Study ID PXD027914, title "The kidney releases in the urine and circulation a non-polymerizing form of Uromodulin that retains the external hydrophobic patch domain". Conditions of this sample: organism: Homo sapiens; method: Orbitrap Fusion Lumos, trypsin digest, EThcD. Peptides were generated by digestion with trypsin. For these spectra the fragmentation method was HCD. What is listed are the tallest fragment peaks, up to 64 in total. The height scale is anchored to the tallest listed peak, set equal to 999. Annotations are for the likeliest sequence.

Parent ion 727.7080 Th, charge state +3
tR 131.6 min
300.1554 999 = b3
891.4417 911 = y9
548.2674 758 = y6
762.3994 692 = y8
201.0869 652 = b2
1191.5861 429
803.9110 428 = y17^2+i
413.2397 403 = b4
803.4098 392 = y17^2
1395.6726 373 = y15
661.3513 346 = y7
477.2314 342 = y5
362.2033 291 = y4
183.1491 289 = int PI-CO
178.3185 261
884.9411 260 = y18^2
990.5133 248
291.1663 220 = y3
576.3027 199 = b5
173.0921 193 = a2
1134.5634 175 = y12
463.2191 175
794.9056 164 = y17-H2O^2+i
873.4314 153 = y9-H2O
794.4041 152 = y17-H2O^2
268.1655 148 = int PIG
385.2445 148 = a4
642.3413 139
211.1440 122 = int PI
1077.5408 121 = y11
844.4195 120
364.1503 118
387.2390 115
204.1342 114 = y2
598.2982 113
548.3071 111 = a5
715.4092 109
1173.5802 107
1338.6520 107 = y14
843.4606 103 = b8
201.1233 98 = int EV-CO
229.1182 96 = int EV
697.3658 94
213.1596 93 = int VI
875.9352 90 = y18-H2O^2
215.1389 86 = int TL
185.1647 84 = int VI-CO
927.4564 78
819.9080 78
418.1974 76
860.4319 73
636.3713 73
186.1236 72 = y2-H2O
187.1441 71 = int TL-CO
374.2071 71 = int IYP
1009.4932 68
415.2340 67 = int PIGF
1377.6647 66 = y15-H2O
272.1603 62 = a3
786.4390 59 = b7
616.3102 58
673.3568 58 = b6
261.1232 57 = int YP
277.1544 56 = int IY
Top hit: AEVIYPIGFGGSVETLADASGK, probability 50%; or AEVIYPIGFGGSVETIADASGK, probability 50%
Leucine and isoleucine cannot be told apart here.
Precursor neutral mass: 2180.102 Da